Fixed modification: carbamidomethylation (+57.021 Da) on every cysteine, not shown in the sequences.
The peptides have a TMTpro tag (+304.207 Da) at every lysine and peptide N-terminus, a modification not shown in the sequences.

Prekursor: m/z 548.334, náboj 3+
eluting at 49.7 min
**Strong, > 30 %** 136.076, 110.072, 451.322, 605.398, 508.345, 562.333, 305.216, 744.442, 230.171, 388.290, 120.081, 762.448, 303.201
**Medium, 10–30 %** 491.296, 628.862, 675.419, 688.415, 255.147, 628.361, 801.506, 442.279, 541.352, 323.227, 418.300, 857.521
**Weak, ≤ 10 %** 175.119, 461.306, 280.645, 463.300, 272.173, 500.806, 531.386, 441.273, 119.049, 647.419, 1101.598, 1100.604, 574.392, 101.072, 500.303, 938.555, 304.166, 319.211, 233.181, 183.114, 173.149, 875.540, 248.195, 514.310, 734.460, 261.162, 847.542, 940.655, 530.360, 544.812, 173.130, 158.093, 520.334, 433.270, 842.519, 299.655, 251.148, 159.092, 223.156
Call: WAISLYPGK
Chance of being right: 0.99
Also possible: -
Elemental formula: C67[13C]14H125N13[15N]4O18
Theoretical neutral mass: 1641.9740 Da
Backbone bonds with an ion: 8 of 8
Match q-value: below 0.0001
Source protein: Protein O-linked-mannose beta-1,4-N-acetylglucosaminyltransferase 2 (Pomgnt2, Q8BW41)
Position in protein: 476-484
Organism: Mus musculus
Order not fixed by the main ion series: none
Fragment assignments: Y immonium = 136.076, y1 = 451.322, y3 = 605.398, y2 = 508.345, b2 = 562.333, whole tag = 305.216, b4-H2O = 744.442, b4 = 762.448, y3²⁺ = 303.201, b1 = 491.296, b3 = 675.419, b5-H2O = 857.521, a1 = 463.300, y5²⁺ = 441.273, a3 = 647.419, b5 = 875.540, a4 = 734.460, a5 = 847.542, W immonium = 159.092

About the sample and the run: The sample originates from Mus musculus. Recorded for this sample: material: medial prefrontal cortex. Protease: trypsin. Mass spectrometer used: Orbitrap Fusion Lumos.